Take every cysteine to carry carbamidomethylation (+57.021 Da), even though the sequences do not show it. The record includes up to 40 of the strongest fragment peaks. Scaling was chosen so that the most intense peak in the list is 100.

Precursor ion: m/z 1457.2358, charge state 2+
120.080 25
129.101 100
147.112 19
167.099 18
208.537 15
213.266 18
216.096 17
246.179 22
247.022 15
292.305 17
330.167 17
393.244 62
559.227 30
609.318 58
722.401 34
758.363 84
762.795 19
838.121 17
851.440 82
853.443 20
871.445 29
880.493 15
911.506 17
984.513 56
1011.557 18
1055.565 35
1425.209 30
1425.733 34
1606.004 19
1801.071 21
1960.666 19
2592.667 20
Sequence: AKLSQDDLLAQFEEM[+15.9949]TLIELSEFVK
Confidence: good
Elemental formula: C130H209N29O44S | Mass error: -5.4 ppm | Bonds covered: 9 of 24 | Protein's organism: Streptomyces coelicolor | Neutral mass: 2912.457 Da | Order taken from the database: A1-D7, L9-A10, Q11-I18, S21-E22
Identified fragments: 120.080 is imm(F), 129.101 is y1-H2O, 147.112 is y1, 216.096 is int. SQ, 246.179 is y2, 393.244 is y3, 609.318 is y5, 722.401 is y6, 758.363 is b7, 851.440 is y7, 853.443 is b8-H2O, 871.445 is b8, 1055.565 is b10

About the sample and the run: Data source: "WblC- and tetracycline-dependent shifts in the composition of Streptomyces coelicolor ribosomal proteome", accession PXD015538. The analysed material came from Streptomyces coelicolor A3(2). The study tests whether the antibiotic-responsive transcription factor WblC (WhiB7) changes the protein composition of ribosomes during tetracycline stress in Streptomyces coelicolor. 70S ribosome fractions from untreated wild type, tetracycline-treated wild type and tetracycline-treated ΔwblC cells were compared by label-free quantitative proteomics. YEME cultures treated with 0.25 µg/ml tetracycline for 2 h; 70S ribosomes purified by sucrose gradient, urea denatured, reduced, alkylated, trypsin digested, C18 cleaned; nanoLC C18 100 min gradient, Q Exactive HCD, label-free quantification in MaxQuant. Sample details: strain: A3(2); material: 70S ribosome fraction; genotype: wblC deletion mutant; treatment: tetracycline; dose: 0.25 µg/ml; time: 2 h. Digestion of the proteins employed trypsin. MS instrument: Q Exactive | fragmentation: HCD.